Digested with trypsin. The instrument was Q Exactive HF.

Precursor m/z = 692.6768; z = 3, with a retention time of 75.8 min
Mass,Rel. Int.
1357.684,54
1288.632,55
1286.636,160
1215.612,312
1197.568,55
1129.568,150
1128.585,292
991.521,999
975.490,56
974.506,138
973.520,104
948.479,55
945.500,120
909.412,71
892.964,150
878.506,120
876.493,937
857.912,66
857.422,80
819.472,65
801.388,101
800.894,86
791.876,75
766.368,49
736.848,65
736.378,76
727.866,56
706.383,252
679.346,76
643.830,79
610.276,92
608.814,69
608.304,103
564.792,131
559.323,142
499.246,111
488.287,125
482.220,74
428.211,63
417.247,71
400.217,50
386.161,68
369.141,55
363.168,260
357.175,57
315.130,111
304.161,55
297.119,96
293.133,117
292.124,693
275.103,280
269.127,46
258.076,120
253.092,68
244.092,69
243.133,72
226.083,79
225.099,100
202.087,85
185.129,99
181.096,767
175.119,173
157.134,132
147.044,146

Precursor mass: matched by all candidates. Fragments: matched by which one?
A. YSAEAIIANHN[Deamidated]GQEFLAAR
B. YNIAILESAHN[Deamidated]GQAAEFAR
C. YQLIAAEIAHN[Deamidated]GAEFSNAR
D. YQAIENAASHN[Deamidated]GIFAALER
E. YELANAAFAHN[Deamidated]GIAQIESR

YQAIENAASHN[Deamidated]GIFAALER, choice D.

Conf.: very high, 99%
Peak annotations: y1 (175.119) | y2 (304.161) | y3 (417.247) | y4 (488.287) | y5 (559.323) | y6 (706.383) | y7 (819.472) | y8 (876.493) | y9 (991.521) | y10 (1128.585) | y10 2+ (564.792) | y11 (1215.612) | y11 2+ (608.304) | y12 (1286.636) | y12 2+ (643.830) | y13 (1357.684) | y13 2+ (679.346) | y14 2+ (736.378) | y15 2+ (800.894) | y16 2+ (857.422) | y17 2+ (892.964) | b2 (292.124) | b3 (363.168) | y3-NH3 (400.217) | y9-H2O (973.520) | y9-NH3 (974.506) | y14-NH3 2+ (727.866) | y15-H2O 2+ (791.876) | y18-NH3 2+ (948.479) | b2-NH3 (275.103) | internal AI-CO (157.134) | internal AI (185.129) | internal SH (225.099) | internal EN-H2O (226.083) | internal IE (243.133) | internal EN (244.092) | internal HN[Deamidated] (253.092) | internal ENA-H2O (297.119) | internal ENA (315.130) | internal IEN (357.175) | internal AIEN (428.211) | y15 2+ isotope (801.388)